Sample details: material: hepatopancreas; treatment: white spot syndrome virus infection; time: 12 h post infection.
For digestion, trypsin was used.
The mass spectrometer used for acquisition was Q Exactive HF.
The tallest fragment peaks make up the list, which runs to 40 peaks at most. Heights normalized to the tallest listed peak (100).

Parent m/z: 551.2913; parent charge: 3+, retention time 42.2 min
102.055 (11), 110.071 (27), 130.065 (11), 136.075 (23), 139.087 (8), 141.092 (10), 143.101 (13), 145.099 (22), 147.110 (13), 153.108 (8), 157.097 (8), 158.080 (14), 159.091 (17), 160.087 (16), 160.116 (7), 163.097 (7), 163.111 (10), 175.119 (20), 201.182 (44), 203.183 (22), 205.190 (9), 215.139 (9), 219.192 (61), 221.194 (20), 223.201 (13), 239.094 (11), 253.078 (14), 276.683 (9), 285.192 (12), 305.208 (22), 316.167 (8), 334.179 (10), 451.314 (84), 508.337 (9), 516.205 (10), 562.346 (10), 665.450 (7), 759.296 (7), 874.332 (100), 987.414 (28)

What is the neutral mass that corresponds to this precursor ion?
1650.852 Da, from (m/z − 1.00728) × 3.

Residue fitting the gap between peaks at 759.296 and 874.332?
Difference 115.036, in line with aspartate (D) (residue mass 115.027).

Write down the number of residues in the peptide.
Number of residues: 11.

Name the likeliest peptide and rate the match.
  DRDEWGDLLTK[+304.2054] - 99%

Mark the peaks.
451.314 (y1), 276.683 (y2²⁺), 665.450 (y3), 516.205 (b4), 759.296 (b6), 874.332 (b7), 987.414 (b8), 102.055 (immonium E), 159.091 (immonium W)

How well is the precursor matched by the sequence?
The calculated value is m/z 551.2913, and the resulting error is 0.0 ppm.

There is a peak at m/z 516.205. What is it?
For m/z 516.205, the assignment is b4: the first 4 residues (DRDE), charge 1+.

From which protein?
SRCR domain-containing protein (C7M84_019444, A0A423SER2), residues 306 to 316.

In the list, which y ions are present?
y1, y2 and y3.